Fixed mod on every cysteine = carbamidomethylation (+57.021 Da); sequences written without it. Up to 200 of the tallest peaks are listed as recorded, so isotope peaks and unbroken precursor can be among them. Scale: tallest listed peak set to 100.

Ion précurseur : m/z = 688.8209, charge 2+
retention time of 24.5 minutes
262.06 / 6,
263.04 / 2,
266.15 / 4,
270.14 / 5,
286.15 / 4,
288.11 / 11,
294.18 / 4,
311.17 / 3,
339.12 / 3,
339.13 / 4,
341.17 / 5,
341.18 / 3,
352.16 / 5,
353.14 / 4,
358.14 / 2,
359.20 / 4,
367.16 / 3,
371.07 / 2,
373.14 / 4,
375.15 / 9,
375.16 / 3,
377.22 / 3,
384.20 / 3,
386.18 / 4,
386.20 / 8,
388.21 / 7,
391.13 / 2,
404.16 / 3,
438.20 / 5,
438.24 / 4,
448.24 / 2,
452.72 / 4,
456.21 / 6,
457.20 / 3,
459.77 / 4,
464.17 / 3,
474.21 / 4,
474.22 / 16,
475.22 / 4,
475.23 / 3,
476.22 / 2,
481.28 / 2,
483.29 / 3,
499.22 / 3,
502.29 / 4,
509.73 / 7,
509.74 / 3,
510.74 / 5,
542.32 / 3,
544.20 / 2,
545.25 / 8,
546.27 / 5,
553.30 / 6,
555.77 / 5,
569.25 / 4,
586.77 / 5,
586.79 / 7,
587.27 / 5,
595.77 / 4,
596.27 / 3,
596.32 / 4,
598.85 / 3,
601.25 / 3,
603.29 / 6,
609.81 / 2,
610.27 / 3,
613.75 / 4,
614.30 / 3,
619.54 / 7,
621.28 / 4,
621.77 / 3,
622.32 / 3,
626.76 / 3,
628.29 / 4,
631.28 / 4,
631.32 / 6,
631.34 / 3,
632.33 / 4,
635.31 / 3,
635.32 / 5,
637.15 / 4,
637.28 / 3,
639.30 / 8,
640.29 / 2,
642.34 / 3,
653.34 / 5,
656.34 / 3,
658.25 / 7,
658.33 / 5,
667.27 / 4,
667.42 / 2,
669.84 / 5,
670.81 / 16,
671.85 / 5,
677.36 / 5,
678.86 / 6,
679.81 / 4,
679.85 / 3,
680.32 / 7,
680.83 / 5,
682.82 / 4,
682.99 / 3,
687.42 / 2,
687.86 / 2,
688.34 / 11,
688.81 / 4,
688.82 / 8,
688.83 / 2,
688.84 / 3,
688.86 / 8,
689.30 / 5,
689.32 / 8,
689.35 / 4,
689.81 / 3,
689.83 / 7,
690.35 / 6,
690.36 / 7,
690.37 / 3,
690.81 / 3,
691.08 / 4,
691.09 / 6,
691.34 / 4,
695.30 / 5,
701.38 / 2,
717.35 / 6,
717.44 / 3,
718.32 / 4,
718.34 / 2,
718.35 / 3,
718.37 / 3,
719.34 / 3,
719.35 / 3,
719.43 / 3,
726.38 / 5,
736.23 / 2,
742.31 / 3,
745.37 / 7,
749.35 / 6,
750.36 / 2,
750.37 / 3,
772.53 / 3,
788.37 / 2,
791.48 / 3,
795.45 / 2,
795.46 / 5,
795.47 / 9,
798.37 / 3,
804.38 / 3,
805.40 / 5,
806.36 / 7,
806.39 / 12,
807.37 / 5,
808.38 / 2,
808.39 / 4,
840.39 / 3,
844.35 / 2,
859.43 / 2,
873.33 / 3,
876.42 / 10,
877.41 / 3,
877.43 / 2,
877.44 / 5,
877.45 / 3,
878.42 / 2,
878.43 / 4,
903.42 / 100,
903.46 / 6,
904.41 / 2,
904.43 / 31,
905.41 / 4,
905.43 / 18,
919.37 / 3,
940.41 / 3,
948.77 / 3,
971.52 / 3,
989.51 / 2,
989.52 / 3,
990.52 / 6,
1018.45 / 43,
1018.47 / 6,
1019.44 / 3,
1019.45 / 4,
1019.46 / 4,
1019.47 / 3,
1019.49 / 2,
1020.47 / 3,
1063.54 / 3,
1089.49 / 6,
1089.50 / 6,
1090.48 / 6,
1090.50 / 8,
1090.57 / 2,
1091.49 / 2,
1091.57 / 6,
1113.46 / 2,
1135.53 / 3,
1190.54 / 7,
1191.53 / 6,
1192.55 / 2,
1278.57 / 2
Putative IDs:
#1 VSTADPGNEEMVK [0.99]
Formula: C56H93N15O23S | Calculated mass: 1375.6289 Da | Precursor mass error: -1.2 ppm | Share of listed intensity explained: 36% | Bond coverage: 9 of 12 | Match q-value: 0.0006 | From protein: K(+)-insensitive pyrophosphate-energized proton pump (hppA, A0ABY6HLR5) | Position in protein: 29-41 | Taxon: Candidatus Lokiarchaeum | Precursor neutral mass: 1375.627 Da
Labelled peaks:
b3-H2O 270.14
b4-H2O 341.18
int(NEE) 373.14
int(STAD) 375.15
y3 377.22
b5-H2O 456.21
b5 474.22
b5 iso1 475.22
b5 iso1 475.23
b5 iso2 476.22
y9++ 509.73
y10++ 545.25
y11-H2O++ 586.77
y11-H2O++ iso1 587.27
y11++ 595.77
y11++ iso1 596.27
b7-H2O 610.27
b7 628.29
y5 635.32
y12++ 639.30
int(PGNEEM) 658.25
parent-H2O++ 679.81
parent-NH3++ 680.32
parent++ 688.82
y6 749.35
y7-H2O 788.37
y7 806.36
y8 903.42
y8 iso1 904.43
y8 iso2 905.43
y9 1018.45
y9 iso1 1019.45
y10 1089.49
y10 iso1 1090.48
y10 iso1 1090.50
y10 iso2 1091.49
b11-H2O 1113.46
y11 1190.54

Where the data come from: Sample from Candidatus Lokiarchaeum ossiferum. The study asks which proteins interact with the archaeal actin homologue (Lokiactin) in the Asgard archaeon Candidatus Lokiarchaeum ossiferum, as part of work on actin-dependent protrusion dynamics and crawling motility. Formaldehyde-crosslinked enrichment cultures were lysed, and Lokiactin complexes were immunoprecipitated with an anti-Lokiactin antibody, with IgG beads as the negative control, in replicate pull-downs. Experimental condition: material: formaldehyde-crosslinked cell lysate; treatment: anti-Lokiactin antibody pull-down; extract: immunoprecipitation, on-bead digest. Digest: trypsin. Instrument of acquisition: timsTOF HT.